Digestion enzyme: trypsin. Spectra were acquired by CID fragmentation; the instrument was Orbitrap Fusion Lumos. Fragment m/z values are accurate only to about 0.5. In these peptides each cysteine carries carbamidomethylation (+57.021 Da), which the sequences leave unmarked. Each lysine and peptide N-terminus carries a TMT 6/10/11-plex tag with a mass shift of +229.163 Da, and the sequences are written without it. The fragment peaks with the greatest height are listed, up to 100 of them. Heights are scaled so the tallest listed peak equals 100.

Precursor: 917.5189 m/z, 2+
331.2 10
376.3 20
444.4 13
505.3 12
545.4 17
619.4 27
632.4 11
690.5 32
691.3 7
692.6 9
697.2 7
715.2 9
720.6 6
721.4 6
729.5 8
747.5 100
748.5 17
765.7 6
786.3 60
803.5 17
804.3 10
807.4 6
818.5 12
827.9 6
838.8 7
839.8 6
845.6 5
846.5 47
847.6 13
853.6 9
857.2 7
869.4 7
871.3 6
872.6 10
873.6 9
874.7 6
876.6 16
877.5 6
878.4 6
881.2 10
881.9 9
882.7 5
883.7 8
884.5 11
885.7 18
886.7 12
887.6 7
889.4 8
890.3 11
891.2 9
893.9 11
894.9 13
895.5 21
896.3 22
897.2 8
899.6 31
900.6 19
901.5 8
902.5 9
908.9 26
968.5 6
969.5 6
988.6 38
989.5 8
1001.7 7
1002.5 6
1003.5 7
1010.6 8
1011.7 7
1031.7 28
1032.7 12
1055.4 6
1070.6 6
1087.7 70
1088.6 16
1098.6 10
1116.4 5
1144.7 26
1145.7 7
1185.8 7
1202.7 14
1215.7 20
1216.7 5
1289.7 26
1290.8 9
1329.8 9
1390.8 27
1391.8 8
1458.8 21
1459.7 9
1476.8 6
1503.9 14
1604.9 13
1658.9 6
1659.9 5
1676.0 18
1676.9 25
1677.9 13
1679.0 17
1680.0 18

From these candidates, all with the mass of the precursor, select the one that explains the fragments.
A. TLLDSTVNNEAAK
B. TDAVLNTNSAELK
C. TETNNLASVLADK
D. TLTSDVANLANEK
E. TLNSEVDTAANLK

D
Looking at matched b and y ions, we get 6 for A, 8 for B, 5 for C, 22 for D and 9 for E.

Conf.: firm, 99%
Peak identities:
- 331.2: b1
- 376.3: y1
- 444.4: b2
- 505.3: y2
- 545.4: b3
- 619.4: y3
- 632.4: b4
- 690.5: y4
- 691.3: y4 iso1
- 729.5: b5-H2O
- 747.5: b5
- 748.5: b5 iso1
- 803.5: y5
- 804.3: y5 iso1
- 818.5: a6
- 846.5: b6
- 847.6: b6 iso1
- 899.6: b7-H2O or y6-H2O
- 988.6: y7
- 989.5: y7 iso1
- 1003.5: a8
- 1031.7: b8
- 1032.7: b8 iso1
- 1070.6: y8-NH3
- 1087.7: y8
- 1088.6: y8 iso1
- 1144.7: b9
- 1145.7: b9 iso1
- 1202.7: y9
- 1215.7: b10
- 1216.7: b10 iso1
- 1289.7: y10
- 1290.8: y10 iso1
- 1329.8: b11
- 1390.8: y11
- 1391.8: y11 iso1
- 1458.8: b12
- 1459.7: b12 iso1
- 1503.9: y12